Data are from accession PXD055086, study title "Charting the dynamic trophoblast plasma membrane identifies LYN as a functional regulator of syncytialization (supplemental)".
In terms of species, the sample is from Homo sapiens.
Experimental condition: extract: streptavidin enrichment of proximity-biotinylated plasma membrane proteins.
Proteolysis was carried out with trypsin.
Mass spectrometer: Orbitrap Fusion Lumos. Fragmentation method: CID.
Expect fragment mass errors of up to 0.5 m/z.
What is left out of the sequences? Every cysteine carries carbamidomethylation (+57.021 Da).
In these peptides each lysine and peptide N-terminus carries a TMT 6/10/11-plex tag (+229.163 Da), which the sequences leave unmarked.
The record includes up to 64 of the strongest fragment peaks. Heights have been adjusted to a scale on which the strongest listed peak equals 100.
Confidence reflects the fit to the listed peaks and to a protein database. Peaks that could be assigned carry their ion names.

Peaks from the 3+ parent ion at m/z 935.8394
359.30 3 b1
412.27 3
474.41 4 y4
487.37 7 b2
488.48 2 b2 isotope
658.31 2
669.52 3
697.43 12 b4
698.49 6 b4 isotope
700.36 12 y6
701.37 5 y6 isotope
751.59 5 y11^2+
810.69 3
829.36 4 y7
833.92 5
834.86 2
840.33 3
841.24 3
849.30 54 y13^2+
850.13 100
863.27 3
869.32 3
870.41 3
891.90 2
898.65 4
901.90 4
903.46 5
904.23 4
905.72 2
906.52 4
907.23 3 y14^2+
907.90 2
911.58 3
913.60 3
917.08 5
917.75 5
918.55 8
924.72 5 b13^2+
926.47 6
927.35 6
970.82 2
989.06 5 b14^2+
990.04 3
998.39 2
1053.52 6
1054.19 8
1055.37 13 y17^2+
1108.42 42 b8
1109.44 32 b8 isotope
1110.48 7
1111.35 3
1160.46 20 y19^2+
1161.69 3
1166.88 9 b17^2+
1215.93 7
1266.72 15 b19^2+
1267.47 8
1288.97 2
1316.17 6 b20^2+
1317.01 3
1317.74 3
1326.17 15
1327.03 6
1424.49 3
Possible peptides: {"EQPLPAQDPVSVKEEPEAEVR": "high, 99%"}
Cleavages seen: 12 of 20 | Organism: Homo sapiens